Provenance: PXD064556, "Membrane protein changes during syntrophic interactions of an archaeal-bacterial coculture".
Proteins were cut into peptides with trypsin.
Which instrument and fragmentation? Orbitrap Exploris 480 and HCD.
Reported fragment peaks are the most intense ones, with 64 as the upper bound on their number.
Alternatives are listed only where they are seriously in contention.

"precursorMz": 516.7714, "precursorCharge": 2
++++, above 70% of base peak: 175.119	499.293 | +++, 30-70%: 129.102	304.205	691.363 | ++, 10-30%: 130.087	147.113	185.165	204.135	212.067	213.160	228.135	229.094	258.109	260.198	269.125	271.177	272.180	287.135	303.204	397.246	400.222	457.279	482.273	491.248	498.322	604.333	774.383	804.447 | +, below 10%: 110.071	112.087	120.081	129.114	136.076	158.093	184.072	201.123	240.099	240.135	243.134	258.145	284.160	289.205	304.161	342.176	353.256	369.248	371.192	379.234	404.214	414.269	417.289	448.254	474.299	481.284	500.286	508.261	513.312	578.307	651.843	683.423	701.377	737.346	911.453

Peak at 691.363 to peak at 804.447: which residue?
Measured gap 113.084 versus residue mass 113.084: a match to leucine or isoleucine (L/I).

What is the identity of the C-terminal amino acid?
Lysine, i.e. K.

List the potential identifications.
NNLSLSQEK 99%

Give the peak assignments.
147.113 → y1
404.214 → y3
491.248 → y4
604.333 → y5
691.363 → y6
804.447 → y7
229.094 → b2
342.176 → b3
129.102 → y1-H2O
130.087 → y1-NH3
258.145 → y2-H2O
212.067 → b2-NH3
508.261 → parent-NH3++

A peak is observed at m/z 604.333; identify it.
m/z 604.333 is due to y5, that is, the last 5 residues (LSQEK), charge 1+.

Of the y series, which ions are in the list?
y1, y3, y4, y5, y6 and y7.

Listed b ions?
b2 and b3.